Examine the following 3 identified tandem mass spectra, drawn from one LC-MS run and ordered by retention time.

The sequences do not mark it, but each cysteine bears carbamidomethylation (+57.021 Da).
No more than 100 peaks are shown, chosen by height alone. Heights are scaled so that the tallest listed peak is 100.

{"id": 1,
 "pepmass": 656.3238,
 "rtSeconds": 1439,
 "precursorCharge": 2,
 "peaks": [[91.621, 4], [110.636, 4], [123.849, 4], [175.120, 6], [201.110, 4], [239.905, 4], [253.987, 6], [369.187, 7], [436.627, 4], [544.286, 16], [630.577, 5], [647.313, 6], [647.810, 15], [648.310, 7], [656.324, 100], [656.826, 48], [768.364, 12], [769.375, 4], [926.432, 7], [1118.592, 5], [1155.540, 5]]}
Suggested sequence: RPQAAEDSAPGGR
Certainty: very likely
Identified fragments:
* 175.120 = y1
* 369.187 = y4-NH3
* 544.286 = y6
* 647.313 = precursor-H2O++
* 647.810 = precursor-NH3++
* 648.310 = precursor-NH3++ isotope
* 656.324 = precursor++
* 656.826 = precursor++ isotope
* 768.364 = b7
* 926.432 = b9
* 1155.540 = y12

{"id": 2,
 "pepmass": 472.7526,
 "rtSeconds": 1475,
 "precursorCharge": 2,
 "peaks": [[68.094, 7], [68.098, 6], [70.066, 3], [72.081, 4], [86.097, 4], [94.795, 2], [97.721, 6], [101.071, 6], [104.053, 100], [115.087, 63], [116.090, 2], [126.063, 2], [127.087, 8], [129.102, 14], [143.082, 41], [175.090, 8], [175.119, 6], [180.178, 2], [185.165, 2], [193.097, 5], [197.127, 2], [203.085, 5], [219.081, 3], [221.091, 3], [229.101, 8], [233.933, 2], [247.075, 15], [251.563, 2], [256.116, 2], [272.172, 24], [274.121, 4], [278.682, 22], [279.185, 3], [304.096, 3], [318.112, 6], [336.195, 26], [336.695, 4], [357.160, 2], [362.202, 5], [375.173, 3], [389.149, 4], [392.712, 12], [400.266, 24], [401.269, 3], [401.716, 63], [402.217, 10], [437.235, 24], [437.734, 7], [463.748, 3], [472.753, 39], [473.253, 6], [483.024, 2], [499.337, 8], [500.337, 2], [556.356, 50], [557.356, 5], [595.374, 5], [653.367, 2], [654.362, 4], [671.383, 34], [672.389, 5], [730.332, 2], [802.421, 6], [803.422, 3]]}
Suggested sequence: AAMDGVKPR
Certainty: near certain
Identified fragments:
* 70.066 = imm(P)
* 72.081 = imm(V)
* 104.053 = imm(M)
* 115.087 = a2
* 116.090 = a2 isotope
* 143.082 = b2
* 175.090 = internal AM-CO
* 175.119 = y1
* 203.085 = internal AM
* 219.081 = internal MD-CO
* 247.075 = internal MD
* 272.172 = y2
* 274.121 = b3
* 278.682 = y5++
* 279.185 = y5++ isotope
* 304.096 = internal MDG
* 318.112 = internal AMD
* 336.195 = y6++
* 336.695 = y6++ isotope
* 389.149 = b4
* 392.712 = y7-H2O++
* 400.266 = y3
* 401.269 = y3 isotope
* 401.716 = y7++
* 402.217 = y7++ isotope
* 437.235 = y8++
* 437.734 = y8++ isotope
* 463.748 = precursor-H2O++
* 472.753 = precursor++
* 473.253 = precursor++ isotope
* 499.337 = y4
* 500.337 = y4 isotope
* 556.356 = y5
* 557.356 = y5 isotope
* 653.367 = y6-H2O
* 654.362 = y6-NH3
* 671.383 = y6
* 672.389 = y6 isotope
* 802.421 = y7
* 803.422 = y7 isotope

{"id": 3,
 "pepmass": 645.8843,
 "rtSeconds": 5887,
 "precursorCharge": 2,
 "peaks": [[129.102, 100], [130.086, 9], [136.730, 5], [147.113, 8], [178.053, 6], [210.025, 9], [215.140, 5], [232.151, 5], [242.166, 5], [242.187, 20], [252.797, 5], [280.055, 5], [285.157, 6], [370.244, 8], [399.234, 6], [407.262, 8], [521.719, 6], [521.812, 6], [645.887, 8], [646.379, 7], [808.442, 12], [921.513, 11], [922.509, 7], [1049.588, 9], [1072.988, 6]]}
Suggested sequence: LKQLNMGVFLK
Certainty: near certain
Identified fragments:
* 129.102 = y1-H2O
* 130.086 = y1-NH3
* 147.113 = y1
* 242.187 = b2
* 370.244 = b3
* 407.262 = y3
* 645.887 = precursor++
* 808.442 = y7
* 921.513 = y8
* 922.509 = y8 isotope
* 1049.588 = y9

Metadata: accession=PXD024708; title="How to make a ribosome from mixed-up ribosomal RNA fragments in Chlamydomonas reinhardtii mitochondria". Sample from Chlamydomonas reinhardtii. Methanol/ammonium acetate precipitation, DTT reduction, iodoacetamide alkylation, trypsin digestion; nanoLC (C18, 160 min gradient) on Q Exactive Plus, positive mode DDA, HCD top10. Protease used: trypsin.